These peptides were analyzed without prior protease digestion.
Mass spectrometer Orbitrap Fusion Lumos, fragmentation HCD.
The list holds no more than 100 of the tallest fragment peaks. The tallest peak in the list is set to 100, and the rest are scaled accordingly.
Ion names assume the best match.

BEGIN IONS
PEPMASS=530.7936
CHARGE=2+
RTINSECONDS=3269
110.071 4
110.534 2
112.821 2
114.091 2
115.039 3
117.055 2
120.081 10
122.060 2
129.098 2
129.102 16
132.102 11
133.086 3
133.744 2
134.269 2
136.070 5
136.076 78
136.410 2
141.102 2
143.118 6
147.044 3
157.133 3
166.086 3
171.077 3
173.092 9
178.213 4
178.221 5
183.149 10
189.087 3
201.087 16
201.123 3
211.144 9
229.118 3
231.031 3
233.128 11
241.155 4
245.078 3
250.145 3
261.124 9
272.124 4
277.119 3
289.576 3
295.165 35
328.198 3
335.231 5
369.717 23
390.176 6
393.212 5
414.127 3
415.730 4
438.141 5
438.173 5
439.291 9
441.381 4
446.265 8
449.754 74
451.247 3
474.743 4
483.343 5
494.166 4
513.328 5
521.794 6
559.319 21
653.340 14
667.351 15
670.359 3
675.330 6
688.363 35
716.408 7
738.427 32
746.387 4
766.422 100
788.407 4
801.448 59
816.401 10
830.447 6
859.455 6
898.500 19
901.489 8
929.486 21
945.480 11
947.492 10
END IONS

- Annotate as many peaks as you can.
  {"114.09": "y1-H2O+", "132.10": "y1+", "136.08": "immonium Y", "183.15": "a2+", "211.14": "b2+", "295.17": "y2+", "521.79": "precursor-H2O++", "653.34": "internal PRENGV", "667.35": "b6+", "738.43": "a7+", "766.42": "b7+", "901.49": "a8+", "929.49": "b8+", "947.49": "y8+"}

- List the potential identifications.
  IPRENGVYL [0.99]

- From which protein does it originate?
  Filamin-A (FLNA, P21333), residues 2393 to 2401.